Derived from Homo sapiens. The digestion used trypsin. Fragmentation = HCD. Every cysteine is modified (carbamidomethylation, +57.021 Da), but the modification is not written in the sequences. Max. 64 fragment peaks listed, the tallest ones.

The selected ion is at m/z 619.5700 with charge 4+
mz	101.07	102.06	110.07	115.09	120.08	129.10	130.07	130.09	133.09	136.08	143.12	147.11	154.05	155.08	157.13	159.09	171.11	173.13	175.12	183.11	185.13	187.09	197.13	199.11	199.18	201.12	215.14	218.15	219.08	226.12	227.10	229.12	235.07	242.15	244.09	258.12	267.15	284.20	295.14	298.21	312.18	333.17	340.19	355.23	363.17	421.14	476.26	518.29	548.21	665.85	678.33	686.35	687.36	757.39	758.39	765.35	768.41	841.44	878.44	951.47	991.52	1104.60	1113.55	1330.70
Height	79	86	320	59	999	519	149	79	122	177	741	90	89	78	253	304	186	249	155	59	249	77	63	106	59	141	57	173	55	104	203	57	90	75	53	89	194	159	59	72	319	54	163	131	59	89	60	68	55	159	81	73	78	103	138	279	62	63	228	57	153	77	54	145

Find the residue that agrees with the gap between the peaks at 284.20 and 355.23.
Peak-to-peak difference 71.03; matches alanine (A), residue mass 71.04.

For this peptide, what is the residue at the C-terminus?
K, that is, lysine.

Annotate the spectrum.
y1 = 147.11, y2 = 218.15, y3 = 333.17, y5 = 518.29, y7 = 765.35, y8 = 878.44, y9 = 991.52, y10 = 1104.60, y12 = 1330.70, y12(2+) = 665.85, b2 = 171.11, b3 = 284.20, b4 = 355.23, y1-H2O = 129.10, y1-NH3 = 130.09, y2-NH3 = 201.12, a2 = 143.12, int. ILA = 298.21, int. PEL = 340.19, int. SM(ox)AD = 421.14, immonium E = 102.06, immonium W = 159.09

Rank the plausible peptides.
GILAIAWSM(ox)ADPELLLSCGKDAK (confident, 99%)

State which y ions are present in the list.
y1, y2, y3, y5, y7, y8, y9, y10 and y12.

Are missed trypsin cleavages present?
After K20; 1 in total.

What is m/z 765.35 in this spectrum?
m/z 765.35 represents y7, namely the last 7 residues (SCGKDAK), charge 1+.